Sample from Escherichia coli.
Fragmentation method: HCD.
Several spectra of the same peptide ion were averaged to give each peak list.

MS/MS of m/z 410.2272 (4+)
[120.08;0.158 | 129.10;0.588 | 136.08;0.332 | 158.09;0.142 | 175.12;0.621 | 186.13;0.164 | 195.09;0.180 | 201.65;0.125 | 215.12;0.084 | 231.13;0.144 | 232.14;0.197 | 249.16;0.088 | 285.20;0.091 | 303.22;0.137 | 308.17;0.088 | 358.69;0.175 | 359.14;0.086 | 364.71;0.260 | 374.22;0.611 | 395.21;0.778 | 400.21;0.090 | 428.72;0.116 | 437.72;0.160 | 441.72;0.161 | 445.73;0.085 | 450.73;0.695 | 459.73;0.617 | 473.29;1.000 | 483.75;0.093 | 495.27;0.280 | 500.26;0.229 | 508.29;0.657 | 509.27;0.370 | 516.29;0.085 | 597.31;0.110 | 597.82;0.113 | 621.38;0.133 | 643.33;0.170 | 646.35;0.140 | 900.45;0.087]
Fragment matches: 175.12 (y1 +R), 232.14 (y2 +G), 395.21 (y3 +Y), 508.29 (y4 +L), 621.38 (y5 +I), 195.09 (b2 +HG), 308.17 (b3 +I), 358.69 (b6(2+) +RHD), 459.73 (b8(2+) +TT), 509.27 (b9(2+) +V), 158.09 (y1-17), 215.12 (y2-17), 400.21 (b7-18(2+)), 900.45 (b8-18), 450.73 (b8-18(2+)), 500.26 (b9-18(2+)), 136.08 (Imm-Y)
Candidates:
* HGIRHDTTVILYGR (0.99)
Modified residues: none
Molecular formula: C72H116N24O20
Bonds covered: 9 of 13
Protein match: Thiosulfate sulfurtransferase YnjE (ynjE, P78067)
Position in protein: 218-231
Protein's organism: Escherichia coli